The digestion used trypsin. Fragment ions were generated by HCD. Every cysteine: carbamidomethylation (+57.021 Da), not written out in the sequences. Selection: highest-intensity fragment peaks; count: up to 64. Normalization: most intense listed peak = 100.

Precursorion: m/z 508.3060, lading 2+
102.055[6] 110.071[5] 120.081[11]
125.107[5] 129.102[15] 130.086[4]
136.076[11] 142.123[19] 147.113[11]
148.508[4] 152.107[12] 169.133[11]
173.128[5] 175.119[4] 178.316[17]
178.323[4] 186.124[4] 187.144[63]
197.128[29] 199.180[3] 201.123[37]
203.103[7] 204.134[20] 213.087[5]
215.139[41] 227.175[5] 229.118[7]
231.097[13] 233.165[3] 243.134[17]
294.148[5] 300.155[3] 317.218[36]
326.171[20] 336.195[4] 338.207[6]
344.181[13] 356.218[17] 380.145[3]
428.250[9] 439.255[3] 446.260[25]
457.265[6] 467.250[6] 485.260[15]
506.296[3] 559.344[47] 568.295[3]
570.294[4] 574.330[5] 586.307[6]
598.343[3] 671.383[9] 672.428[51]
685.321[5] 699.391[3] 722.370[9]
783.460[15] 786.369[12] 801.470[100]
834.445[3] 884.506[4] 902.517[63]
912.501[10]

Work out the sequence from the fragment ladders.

Neutral precursor mass: 1014.597 Da, from m/z 508.3060 at charge 2+.

Start at 19.018 (water plus a proton) and follow the y series from the C-terminus:
y1 147.113: +128.095 = K
y2 204.134: +57.021 = G
y3 317.218: +113.084 = L/I
y4 446.260: +129.042 = E
y5 559.344: +113.084 = L/I
y6 672.428: +113.084 = L/I
y7 801.470: +129.042 = E
y8 902.517: +101.047 = T
Spacing between the final y ion and MH+: 113.09 = L/I

Start at 1.007 (a proton) and follow the b series from the N-terminus:
b2 215.139: +214.132 = a mass that would fit L/I + T
b3 344.181: +129.042 = E
b4 457.265: +113.084 = L/I
b6 699.391: +242.126 = a mass that would fit E + L/I, or K + N
Mass difference, last b ion to MH+ minus H2O: 298.20 = a stretch of undetermined residues

The matched sequence, LTEILELGK, has a theoretical mass of 1014.596 Da. The ladders do not distinguish L from I.

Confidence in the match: 99%
Annotation: 147.113 y1, 204.134 y2, 317.218 y3, 446.260 y4, 559.344 y5, 672.428 y6, 801.470 y7, 902.517 y8, 215.139 b2, 344.181 b3, 457.265 b4, 699.391 b6, 129.102 y1-H2O, 130.086 y1-NH3, 186.124 y2-H2O, 428.250 y4-H2O, 783.460 y7-H2O, 884.506 y8-H2O, 197.128 b2-H2O, 326.171 b3-H2O, 439.255 b4-H2O, 187.144 a2, 199.180 IL-CO internal, 203.103 TE-CO internal, 213.087 TE-H2O internal, 227.175 IL internal, 231.097 TE internal, 243.134 EI internal, 300.155 ELG internal, 338.207 EIL-H2O internal, 356.218 EIL internal, 485.260 EILE internal, 102.055 imm(E)